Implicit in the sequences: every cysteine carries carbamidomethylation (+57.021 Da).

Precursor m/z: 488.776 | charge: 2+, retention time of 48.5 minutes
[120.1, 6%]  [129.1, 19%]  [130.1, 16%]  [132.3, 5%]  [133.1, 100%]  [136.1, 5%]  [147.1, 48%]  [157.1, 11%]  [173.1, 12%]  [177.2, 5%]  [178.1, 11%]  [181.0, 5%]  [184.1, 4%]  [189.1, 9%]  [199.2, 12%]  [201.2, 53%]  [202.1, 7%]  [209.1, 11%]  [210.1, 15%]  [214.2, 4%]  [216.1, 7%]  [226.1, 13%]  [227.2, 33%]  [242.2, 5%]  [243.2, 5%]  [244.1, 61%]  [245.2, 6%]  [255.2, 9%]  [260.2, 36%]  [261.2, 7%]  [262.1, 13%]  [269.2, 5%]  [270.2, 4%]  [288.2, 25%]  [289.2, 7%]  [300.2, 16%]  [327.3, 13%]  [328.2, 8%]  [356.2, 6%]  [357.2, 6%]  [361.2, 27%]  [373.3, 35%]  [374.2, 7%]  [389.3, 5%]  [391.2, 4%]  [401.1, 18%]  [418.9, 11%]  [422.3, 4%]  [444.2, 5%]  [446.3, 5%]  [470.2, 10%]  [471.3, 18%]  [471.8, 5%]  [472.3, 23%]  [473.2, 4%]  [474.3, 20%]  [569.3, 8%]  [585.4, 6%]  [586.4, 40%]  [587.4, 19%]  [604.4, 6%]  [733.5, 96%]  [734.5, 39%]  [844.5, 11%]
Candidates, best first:
1. DQFNVLIK [high, 99%]
Mods: none; Calculated mass: 975.5389 Da; Backbone bonds with an ion: 6 of 7; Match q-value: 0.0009; Observed mass: 975.537 Da; Order taken from the database: D1-Q2
Annotated peaks:
[120.1, 6%][immonium F]  [129.1, 19%][y1-H2O]  [130.1, 16%][unassigned]  [132.3, 5%][unassigned]  [133.1, 100%][unassigned]  [136.1, 5%][unassigned]  [147.1, 48%][y1]  [157.1, 11%][unassigned]  [173.1, 12%][unassigned]  [177.2, 5%][unassigned]  [178.1, 11%][unassigned]  [181.0, 5%][unassigned]  [184.1, 4%][unassigned]  [189.1, 9%][unassigned]  [199.2, 12%][unassigned]  [201.2, 53%][unassigned]  [202.1, 7%][unassigned]  [209.1, 11%][unassigned]  [210.1, 15%][unassigned]  [214.2, 4%][unassigned]  [216.1, 7%][a2]  [226.1, 13%][b2-H2O]  [227.2, 33%][b2-NH3]  [242.2, 5%][y2-H2O]  [243.2, 5%][y2-NH3]  [244.1, 61%][b2]  [245.2, 6%][unassigned]  [255.2, 9%][unassigned]  [260.2, 36%][y2]  [261.2, 7%][unassigned]  [262.1, 13%][unassigned]  [269.2, 5%][unassigned]  [270.2, 4%][unassigned]  [288.2, 25%][unassigned]  [289.2, 7%][unassigned]  [300.2, 16%][unassigned]  [327.3, 13%][unassigned]  [328.2, 8%][unassigned]  [356.2, 6%][unassigned]  [357.2, 6%][unassigned]  [361.2, 27%][unassigned]  [373.3, 35%][y3]  [374.2, 7%][unassigned]  [389.3, 5%][unassigned]  [391.2, 4%][b3]  [401.1, 18%][unassigned]  [418.9, 11%][unassigned]  [422.3, 4%][unassigned]  [444.2, 5%][unassigned]  [446.3, 5%][unassigned]  [470.2, 10%][unassigned]  [471.3, 18%][unassigned]  [471.8, 5%][unassigned]  [472.3, 23%][y4]  [473.2, 4%][y4 isotope]  [474.3, 20%][unassigned]  [569.3, 8%][unassigned]  [585.4, 6%][unassigned]  [586.4, 40%][y5]  [587.4, 19%][y5 isotope]  [604.4, 6%][b5]  [733.5, 96%][y6]  [734.5, 39%][y6 isotope]  [844.5, 11%][y7-NH3]

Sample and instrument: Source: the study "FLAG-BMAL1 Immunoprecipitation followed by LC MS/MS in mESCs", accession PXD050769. This sample is of Mus musculus origin. Recorded for this sample: strain: embryonic stem cells; material: nuclear extract; genotype: FLAG-BMAL1 expressing; treatment: anti-FLAG immunoprecipitation; extract: anti-FLAG pull-down, on-bead tryptic digest. enzyme=trypsin. Data were collected with HCD fragmentation on LTQ Orbitrap. Expect fragment mass errors of up to 0.5 m/z.